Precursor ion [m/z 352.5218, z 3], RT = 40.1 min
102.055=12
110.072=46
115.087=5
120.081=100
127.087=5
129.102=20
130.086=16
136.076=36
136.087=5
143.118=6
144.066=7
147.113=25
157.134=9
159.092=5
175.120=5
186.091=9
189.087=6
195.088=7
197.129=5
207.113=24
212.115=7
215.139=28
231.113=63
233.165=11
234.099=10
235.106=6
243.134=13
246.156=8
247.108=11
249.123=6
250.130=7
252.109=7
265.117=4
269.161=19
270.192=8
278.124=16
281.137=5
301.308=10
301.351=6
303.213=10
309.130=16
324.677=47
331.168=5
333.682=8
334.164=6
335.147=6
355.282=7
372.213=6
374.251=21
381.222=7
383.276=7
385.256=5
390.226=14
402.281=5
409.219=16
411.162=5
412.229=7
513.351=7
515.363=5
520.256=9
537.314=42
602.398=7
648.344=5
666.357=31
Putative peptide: EFLEYARK - 0.99
Modifications: none | Elemental formula: C49H74N12O14 | Theoretical neutral mass: 1054.5447 Da | Explained intensity: 54% | Bonds covered: 6 of 7 | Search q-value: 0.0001 | Measured neutral mass: 1054.544 Da | Residues whose order the peaks leave open: E1-F2
Identified fragments: y1 = 147.113 | y2 = 303.213 | y3 = 374.251 | y4 = 537.314 | y4++ = 269.161 | y5 = 666.357 | y5++ = 333.682 | y6++ = 390.226 | y1-H2O = 129.102 | y1-NH3 = 130.086 | y5-H2O = 648.344 | y5-H2O++ = 324.677 | y6-H2O++ = 381.222 | a1 = 102.055 | a2 = 249.123 | YA-CO internal = 207.113 | LE-CO internal = 215.139 | YA internal = 235.106 | LE internal = 243.134 | Imm-F = 120.081 | Imm-Y = 136.076

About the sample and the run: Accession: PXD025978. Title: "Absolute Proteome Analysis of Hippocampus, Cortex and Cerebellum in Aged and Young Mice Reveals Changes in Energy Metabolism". In terms of species, the sample is from Mus musculus. The proteins were cleaved with trypsin. Recorded with HCD fragmentation (instrument: Q Exactive HF).